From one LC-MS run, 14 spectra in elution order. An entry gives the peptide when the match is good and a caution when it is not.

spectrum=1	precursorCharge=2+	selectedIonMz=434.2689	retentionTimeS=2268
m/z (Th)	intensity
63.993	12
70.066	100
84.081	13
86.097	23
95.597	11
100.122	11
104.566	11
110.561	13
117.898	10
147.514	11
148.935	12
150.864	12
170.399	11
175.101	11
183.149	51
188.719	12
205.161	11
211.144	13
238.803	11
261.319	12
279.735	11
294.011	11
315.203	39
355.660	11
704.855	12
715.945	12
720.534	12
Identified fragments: b2 at 211.14, a2 at 183.15, immonium P at 70.07, immonium K-NH3 at 84.08, immonium L/I at 86.10
Best hit: IPLKPDGK [60%]
Precursor neutral mass: 866.523 Da

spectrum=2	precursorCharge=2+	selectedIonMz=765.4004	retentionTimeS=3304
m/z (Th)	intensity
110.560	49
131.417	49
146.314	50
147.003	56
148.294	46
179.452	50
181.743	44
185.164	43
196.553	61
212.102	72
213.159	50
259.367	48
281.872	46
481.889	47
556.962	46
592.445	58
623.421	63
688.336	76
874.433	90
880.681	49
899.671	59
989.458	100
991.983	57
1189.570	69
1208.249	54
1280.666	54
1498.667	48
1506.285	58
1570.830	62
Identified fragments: y7 at 688.34, y9 at 874.43, y10 at 989.46, y12 at 1189.57, b2 at 213.16, a2 at 185.16
Best hit: VIQTVDSVVQGGDGR [90%]
Mods: none | Molecular formula: C63H108N20O24 | Share of listed intensity explained: 26% | Bonds covered: 5 of 14 | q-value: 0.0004 | From protein: Forkhead box K1 (FOXK1, A0A671U350) | Precursor neutral mass: 1528.786 Da

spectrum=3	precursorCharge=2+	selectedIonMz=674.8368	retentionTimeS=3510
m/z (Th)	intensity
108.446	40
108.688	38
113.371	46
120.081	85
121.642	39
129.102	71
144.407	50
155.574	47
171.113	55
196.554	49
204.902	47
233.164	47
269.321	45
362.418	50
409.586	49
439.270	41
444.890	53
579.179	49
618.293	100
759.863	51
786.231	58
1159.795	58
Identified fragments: none
Best hit: no confident match
Precursor neutral mass: 1347.659 Da

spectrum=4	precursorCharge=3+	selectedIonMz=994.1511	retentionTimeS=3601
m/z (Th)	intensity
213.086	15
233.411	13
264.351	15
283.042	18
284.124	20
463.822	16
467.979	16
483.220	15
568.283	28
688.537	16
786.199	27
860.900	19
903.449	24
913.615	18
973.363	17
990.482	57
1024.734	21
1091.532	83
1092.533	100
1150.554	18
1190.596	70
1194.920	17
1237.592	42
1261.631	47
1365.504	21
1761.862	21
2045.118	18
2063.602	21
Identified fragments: y9 at 903.45, y10 at 990.48, y11 at 1091.53, y12 at 1190.60, y13 at 1261.63, b5 at 568.28, b12 at 1150.55, b13 at 1237.59, int(PD) at 213.09, int(PDA) at 284.12, int(PDAAQ) at 483.22, y11+i at 1092.53
Best hit: GRQPEPAQSGAASPDAAQAVTSGDEAVTGVR [90%]
Mods: none | Molecular formula: C121H198N40O48 | Share of listed intensity explained: 64% | Bonds covered: 8 of 30 | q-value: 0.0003 | From protein: RNA helicase (MOV10, A0A671X2L5) | Precursor neutral mass: 2979.431 Da

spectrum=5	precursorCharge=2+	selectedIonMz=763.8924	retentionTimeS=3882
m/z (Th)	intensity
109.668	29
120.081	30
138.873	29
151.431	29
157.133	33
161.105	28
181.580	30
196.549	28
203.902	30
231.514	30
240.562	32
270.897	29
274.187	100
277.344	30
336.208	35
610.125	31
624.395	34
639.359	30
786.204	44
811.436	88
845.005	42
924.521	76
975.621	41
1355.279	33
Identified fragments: y2 at 274.19, y5 at 639.36, y7 at 811.44, y8 at 924.52
Best hit: AC[Carbamidomethyl]SGNLITAHLDVR [90%]
Mods: carbamidomethylation on C2 | Molecular formula: C63H107N21O21S | Share of listed intensity explained: 31% | Bonds covered: 4 of 13 | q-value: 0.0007 | From protein: Dehydrogenase/reductase 9 (DHRS9, A0A671UUN0) | Precursor neutral mass: 1525.770 Da

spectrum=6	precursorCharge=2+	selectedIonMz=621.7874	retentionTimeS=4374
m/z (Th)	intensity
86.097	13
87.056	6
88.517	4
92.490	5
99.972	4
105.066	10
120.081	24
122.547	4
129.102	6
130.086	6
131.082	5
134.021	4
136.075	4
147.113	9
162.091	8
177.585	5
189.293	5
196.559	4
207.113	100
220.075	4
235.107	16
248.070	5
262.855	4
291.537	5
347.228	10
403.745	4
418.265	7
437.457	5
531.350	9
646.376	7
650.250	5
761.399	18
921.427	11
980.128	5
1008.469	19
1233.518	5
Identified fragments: y1 at 147.11, y3 at 347.23, y4 at 418.27, y5 at 531.35, y6 at 646.38, y7 at 761.40, y8 at 921.43, y9 at 1008.47, b2 at 235.11, y1-H2O at 129.10, y1-NH3 at 130.09, a2 at 207.11, int(SC[Carbamidomethyl]-CO) at 220.08, int(SC[Carbamidomethyl]) at 248.07, immonium L/I at 86.10, immonium F at 120.08
Best hit: SFSC[Carbamidomethyl]DDLASLK [99%]
Mods: carbamidomethylation on C4 | Molecular formula: C52H83N13O20S | Share of listed intensity explained: 72% | Bonds covered: 8 of 10 | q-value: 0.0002 | From protein: Proteasome activator complex subunit 1 (PSME1, A0A671VJV3) | Precursor neutral mass: 1241.560 Da

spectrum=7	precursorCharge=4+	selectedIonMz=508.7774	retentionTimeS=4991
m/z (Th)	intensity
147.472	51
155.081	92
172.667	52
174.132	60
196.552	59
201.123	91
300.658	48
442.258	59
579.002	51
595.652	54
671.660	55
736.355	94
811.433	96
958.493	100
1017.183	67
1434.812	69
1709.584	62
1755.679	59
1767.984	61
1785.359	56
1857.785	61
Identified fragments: y7 at 811.43, y8 at 958.49, b2 at 155.08
Best hit: GPSLVVHTSVPFGVEHLEK [60%]
Precursor neutral mass: 2031.080 Da

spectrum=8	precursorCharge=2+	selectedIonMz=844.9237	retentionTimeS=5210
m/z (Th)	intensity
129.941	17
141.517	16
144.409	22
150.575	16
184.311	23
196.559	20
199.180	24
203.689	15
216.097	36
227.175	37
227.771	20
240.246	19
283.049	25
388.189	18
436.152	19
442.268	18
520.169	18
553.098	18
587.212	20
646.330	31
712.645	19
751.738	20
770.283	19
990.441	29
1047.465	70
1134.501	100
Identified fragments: y5 at 646.33, y8 at 990.44, y9 at 1047.47, y10 at 1134.50, b2 at 227.18, b4 at 442.27, a2 at 199.18, int(SQ) at 216.10
Best hit: LLSQLSGPSC[Carbamidomethyl]PTSWR [90%]
Mods: carbamidomethylation on C10 | Molecular formula: C73H117N21O23S | Share of listed intensity explained: 50% | Bonds covered: 6 of 14 | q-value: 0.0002 | From protein: Transferrin receptor 2 (TFR2, A0A671TXJ3) | Precursor neutral mass: 1687.833 Da

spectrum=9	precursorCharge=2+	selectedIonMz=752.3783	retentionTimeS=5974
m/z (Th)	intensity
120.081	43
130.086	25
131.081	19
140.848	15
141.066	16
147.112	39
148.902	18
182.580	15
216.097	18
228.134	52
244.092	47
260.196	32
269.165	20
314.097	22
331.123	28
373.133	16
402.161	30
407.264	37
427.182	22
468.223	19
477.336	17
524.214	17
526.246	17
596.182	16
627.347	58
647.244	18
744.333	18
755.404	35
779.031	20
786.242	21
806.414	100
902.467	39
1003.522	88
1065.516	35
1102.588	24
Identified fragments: y1 at 147.11, y2 at 260.20, y3 at 407.26, y5 at 627.35, y6 at 755.40, y7 at 902.47, y8 at 1003.52, y9 at 1102.59, b4 at 402.16, y1-NH3 at 130.09, b2-H2O at 141.07, a2 at 131.08, int(SQ) at 216.10, int(QD) at 244.09, int(SQD) at 331.12, immonium F at 120.08
Best hit: ASQDVTFQGYFIK [99%]
Mods: none | Molecular formula: C70H102N16O21 | Share of listed intensity explained: 55% | Bonds covered: 8 of 12 | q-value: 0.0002 | From protein: Uncharacterized protein (LOC115574503, A0A671X3S2) | Precursor neutral mass: 1502.742 Da

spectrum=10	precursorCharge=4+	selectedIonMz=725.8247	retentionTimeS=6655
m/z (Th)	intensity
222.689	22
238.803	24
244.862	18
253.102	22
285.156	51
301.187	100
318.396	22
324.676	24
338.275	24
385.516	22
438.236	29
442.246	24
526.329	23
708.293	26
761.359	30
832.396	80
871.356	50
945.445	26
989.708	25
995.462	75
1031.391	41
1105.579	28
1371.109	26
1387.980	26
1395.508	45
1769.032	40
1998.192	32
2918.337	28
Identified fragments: y3 at 301.19, y7 at 761.36, y8 at 832.40, y9 at 995.46, b7 at 871.36, b8 at 1031.39, b11 at 1395.51, int(LGN) at 285.16
Best hit: YSDRFSDC[Carbamidomethyl]C[Carbamidomethyl]FGLLGNLYAC[Carbamidomethyl]DGKPGK [90%]
Mods: carbamidomethylation on C8, carbamidomethylation on C9 and carbamidomethylation on C19 | Molecular formula: C125H186N34O40S3 | Share of listed intensity explained: 48% | Bonds covered: 7 of 24 | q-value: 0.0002 | From protein: Chromosome 11 open reading frame 54 (C11orf54, A0A671U1P1) | Precursor neutral mass: 2899.270 Da

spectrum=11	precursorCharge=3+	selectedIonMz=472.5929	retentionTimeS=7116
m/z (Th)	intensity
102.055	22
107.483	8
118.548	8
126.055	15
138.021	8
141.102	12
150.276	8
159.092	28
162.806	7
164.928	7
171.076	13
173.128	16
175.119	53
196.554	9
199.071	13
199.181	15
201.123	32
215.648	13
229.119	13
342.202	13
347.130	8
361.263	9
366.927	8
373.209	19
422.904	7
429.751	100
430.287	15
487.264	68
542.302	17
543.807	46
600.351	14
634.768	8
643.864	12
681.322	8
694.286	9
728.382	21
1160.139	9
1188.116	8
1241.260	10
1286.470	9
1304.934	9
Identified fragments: y1 at 175.12, y3 at 430.29, y3²⁺ at 215.65, y5²⁺ at 373.21, y6²⁺ at 429.75, y7²⁺ at 487.26, y8²⁺ at 543.81, y9²⁺ at 600.35, y10²⁺ at 643.86, y4-NH3 at 542.30, y5-NH3 at 728.38, b2-H2O at 199.07, a1 at 102.06, int(SL-CO) at 173.13, int(SL) at 201.12, int(LD) at 229.12, int(LLD) at 342.20, immonium W at 159.09
Best hit: ESLLDLWEVRR [99%]
Mods: none | Molecular formula: C63H102N18O19 | Share of listed intensity explained: 71% | Bonds covered: 8 of 10 | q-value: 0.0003 | From protein: Spectrin alpha chain, non-erythrocytic 1 (SPTAN1, A0A671Y1K4) | Precursor neutral mass: 1414.757 Da

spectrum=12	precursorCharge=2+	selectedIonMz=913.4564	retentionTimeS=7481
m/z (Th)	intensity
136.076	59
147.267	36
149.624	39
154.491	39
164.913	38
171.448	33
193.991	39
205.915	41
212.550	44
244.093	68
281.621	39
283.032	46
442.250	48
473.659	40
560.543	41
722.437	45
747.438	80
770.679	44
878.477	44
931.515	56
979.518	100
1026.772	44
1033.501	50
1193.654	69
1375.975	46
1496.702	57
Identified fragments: y7 at 747.44, y8 at 878.48, y9 at 979.52, y11 at 1193.65, b3 at 244.09
Best hit: GGEM[Oxidation]IETLTMGSTTLIR [90%]
Mods: oxidation on M4 | Molecular formula: C75H132N20O28S2 | Share of listed intensity explained: 28% | Bonds covered: 5 of 16 | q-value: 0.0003 | From protein: Fatty acid-binding protein, liver-type (Q4QY75) | Precursor neutral mass: 1824.898 Da

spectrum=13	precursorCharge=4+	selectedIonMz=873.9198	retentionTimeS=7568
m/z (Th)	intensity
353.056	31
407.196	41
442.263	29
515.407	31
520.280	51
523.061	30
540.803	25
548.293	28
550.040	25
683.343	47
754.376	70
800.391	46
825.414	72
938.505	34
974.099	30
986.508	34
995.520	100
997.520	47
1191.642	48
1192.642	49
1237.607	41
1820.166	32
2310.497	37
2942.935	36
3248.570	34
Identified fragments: y3 at 407.20, y4 at 520.28, y5 at 683.34, y6 at 754.38, y7 at 825.41, y8 at 938.51, y9 at 995.52, y11 at 1191.64, b7 at 800.39, y11+i at 1192.64
Best hit: ESGYLHIQATKPDTAGC[Carbamidomethyl]GVNDSPVGLAAYIMEK [90%]
Mods: carbamidomethylation on C17 | Molecular formula: C151H238N40O51S2 | Share of listed intensity explained: 53% | Bonds covered: 9 of 32 | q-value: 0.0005 | From protein: Epoxide hydrolase (LOC115596303, A0A671YNH9) | Precursor neutral mass: 3491.650 Da

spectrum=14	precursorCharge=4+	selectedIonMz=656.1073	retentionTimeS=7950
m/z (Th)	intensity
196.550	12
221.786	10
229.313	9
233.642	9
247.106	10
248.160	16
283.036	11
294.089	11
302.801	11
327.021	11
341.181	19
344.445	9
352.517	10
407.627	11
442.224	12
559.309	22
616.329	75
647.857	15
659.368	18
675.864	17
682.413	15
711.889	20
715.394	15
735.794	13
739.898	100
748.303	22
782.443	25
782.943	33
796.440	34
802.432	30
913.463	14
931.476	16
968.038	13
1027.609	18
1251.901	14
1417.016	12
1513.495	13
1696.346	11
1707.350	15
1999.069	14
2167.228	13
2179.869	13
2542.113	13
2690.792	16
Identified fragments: y2 at 248.16, y5 at 559.31, y6 at 616.33, y7 at 715.39, y8 at 802.43, y9 at 931.48, b9 at 1027.61, b12²⁺ at 675.86, b14²⁺ at 739.90, b15²⁺ at 796.44, y9-H2O at 913.46, int(SVGP) at 341.18
Best hit: FRPFPLVLGHEGAGIVESVGPDVTK [90%]
Mods: none | Molecular formula: C121H189N31O34 | Share of listed intensity explained: 46% | Bonds covered: 10 of 24 | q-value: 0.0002 | From protein: Alcohol dehydrogenase 5-like (LOC115569221, A0A671YHK2) | Precursor neutral mass: 2620.400 Da

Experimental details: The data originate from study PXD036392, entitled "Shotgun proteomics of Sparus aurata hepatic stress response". Source species: Sparus aurata. The peptides result from digestion with trypsin. Mass spectrometer used: Q Exactive.